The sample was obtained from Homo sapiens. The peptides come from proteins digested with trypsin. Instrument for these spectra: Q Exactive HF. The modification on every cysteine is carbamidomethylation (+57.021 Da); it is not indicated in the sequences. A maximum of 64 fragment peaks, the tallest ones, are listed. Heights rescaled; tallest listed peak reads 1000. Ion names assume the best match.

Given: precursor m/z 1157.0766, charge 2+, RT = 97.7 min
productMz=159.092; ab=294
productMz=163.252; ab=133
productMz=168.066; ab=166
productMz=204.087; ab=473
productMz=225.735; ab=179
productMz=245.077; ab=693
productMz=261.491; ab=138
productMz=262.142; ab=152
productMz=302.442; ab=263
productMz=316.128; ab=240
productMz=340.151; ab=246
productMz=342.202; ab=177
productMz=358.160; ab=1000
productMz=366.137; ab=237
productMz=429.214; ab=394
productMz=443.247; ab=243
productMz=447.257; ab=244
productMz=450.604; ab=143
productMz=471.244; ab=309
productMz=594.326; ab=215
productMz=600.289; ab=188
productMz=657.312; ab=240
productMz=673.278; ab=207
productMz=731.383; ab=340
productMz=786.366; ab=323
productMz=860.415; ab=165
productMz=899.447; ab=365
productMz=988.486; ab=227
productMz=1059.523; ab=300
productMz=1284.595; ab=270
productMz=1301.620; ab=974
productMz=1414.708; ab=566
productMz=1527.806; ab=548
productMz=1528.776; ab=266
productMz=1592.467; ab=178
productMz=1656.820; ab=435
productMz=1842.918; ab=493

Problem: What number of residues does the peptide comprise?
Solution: Its length is 19 residues.

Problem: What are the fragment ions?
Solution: y2 +DK at 262.142 | y4 +GK at 447.257 | y5 +F at 594.326 | y6 +H at 731.383 | y7 +E at 860.415 | y8 +Q at 988.486 | y9 +A at 1059.523 | y11 +NQ at 1301.620 | y12 +L at 1414.708 | y13 +L at 1527.806 | y14 +E at 1656.820 | y15 +W at 1842.918 | b2 +ED at 245.077 | b3 +L at 358.160 | b4 +I at 471.244 | b5 +W at 657.312 | b6 +E at 786.366 | b7 +L at 899.447 | y11-NH3 at 1284.595 | b3-H2O at 340.151 | a4 at 443.247 | WE internal at 316.128 | DLI internal at 342.202 | IWE internal at 429.214 | immonium W at 159.092

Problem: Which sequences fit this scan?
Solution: EDLIWELLNQAQEHFGKDK
Confidence: 99%

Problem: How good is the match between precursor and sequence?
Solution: The computed m/z is 1157.0791; the error is therefore -2.2 ppm.

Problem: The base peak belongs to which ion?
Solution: The signal at m/z 358.160 is annotated b3: the first 3 residues (EDL), charge 1+.

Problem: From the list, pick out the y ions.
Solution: y2, y4, y5, y6, y7, y8, y9, y11, y12, y13, y14 and y15.

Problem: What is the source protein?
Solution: Serotransferrin (TF, P02787), residues 279 to 297.